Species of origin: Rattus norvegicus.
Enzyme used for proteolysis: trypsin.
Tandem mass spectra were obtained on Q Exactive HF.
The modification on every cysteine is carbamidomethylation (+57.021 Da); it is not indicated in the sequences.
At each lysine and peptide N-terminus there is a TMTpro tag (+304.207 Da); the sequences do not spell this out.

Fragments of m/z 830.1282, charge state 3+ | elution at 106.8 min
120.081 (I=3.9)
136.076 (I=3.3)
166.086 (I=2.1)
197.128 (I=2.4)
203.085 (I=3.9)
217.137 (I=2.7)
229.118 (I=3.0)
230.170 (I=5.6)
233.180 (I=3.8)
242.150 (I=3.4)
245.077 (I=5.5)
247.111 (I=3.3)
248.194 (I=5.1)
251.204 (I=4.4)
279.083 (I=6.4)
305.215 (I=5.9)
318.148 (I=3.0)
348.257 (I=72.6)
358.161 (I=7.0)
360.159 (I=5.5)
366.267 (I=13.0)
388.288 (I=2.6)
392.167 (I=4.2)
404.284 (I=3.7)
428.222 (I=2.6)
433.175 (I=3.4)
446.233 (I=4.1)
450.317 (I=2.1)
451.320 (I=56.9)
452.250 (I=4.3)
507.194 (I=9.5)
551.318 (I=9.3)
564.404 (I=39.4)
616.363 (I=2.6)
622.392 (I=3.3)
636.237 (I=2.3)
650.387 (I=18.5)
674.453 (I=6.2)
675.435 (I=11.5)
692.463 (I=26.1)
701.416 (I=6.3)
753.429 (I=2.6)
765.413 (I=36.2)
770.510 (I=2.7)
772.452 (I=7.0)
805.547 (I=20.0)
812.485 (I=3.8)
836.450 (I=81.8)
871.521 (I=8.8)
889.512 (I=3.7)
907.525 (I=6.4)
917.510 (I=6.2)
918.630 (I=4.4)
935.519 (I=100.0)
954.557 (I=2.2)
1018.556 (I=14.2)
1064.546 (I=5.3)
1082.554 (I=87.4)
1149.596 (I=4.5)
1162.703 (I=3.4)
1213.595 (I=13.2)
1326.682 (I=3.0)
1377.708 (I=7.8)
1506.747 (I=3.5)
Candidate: M(ox)VVDAVM(ox)MLDELLQLK
Estimated probability: 98%
Molecular formula: C97[13C]14H192N20[15N]4O32S3; Intensity explained: 81%
Peak assignments:
b6	935.519
b7	1082.554
b5	836.450
y1	451.320
y2	564.404
b4	765.413
y3	692.463
y4	805.547
b3	650.387
b7-CH4SO	1018.556
b8	1213.595
y3-NH3	675.435
int(M(ox)MLD)	507.194
b2	551.318
b6-CH4SO	871.521
b10-CH4SO	1377.708
b5-CH4SO	772.452
int(LDE)	358.161
a6	907.525
int(M(ox)M)	279.083
b4-CH4SO	701.416
y3-H2O	674.453
b6-H2O	917.510
tag ion	305.215
int(DE)	245.077
int(MLD)	360.159
b7-H2O	1064.546
b8-CH4SO	1149.596
y5	918.630
b1	452.250
int(M(ox)ML)	392.167
b11-CH4SO	1506.747
int(DAVM(ox))	433.175
int(LQ)	242.150
y7	1162.703
int(VM(ox))	247.111
a3	622.392
b9	1326.682
int(AVM(ox))	318.148
int(LD)	229.118